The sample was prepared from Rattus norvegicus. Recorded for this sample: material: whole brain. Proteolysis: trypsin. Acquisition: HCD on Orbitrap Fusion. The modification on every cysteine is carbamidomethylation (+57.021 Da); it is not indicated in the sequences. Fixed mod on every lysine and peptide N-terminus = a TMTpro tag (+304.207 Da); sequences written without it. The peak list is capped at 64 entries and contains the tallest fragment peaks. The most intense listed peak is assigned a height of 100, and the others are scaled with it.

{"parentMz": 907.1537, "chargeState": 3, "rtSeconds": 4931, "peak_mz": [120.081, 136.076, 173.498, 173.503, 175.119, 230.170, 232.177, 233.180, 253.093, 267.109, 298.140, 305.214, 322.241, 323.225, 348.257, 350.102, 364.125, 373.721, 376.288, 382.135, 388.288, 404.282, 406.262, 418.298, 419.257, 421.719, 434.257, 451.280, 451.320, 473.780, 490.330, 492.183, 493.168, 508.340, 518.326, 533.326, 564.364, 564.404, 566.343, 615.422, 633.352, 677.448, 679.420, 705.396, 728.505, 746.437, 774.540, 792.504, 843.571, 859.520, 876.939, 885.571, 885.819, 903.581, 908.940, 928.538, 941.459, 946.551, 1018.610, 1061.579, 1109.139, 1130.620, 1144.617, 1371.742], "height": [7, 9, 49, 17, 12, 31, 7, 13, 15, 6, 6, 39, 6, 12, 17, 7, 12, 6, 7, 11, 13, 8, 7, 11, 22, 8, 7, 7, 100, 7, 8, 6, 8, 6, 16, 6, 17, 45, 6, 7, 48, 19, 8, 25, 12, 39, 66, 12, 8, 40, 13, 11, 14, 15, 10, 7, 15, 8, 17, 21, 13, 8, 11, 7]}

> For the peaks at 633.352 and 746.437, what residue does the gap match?
Between the peaks lies a gap of 113.085, matching leucine or isoleucine (L/I), for which the residue mass is 113.084.

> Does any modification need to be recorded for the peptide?
Yes: oxidation on M8.

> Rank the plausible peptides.
* NVDLLSDM[Oxidation]VQEHDEPILK (99%)

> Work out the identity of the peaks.
m/z 451.320: y1 +K
m/z 564.404: y2 +L
m/z 774.540: y4 +PI
m/z 903.581: y5 +E
m/z 1018.610: y6 +D
m/z 419.257: b1 +N
m/z 518.326: b2 +V
m/z 633.352: b3 +D
m/z 746.437: b4 +L
m/z 859.520: b5 +L
m/z 946.551: b6 +S
m/z 1061.579: b7 +D
m/z 908.940: b13^2+
m/z 885.571: y5-H2O
m/z 928.538: b6-H2O
m/z 1144.617: b8-CH4SO
m/z 1371.742: b10-CH4SO
m/z 490.330: a2
m/z 885.819: precursor-CH4SO^3+
m/z 253.093: int. HD
m/z 267.109: int. EH
m/z 350.102: int. SDM[Oxidation]
m/z 364.125: int. EHD-H2O
m/z 382.135: int. EHD
m/z 305.214: cleaved tag

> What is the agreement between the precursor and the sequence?
The calculated m/z comes out at 907.1538, for an error of -0.1 ppm.

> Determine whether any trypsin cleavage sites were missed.
No, none.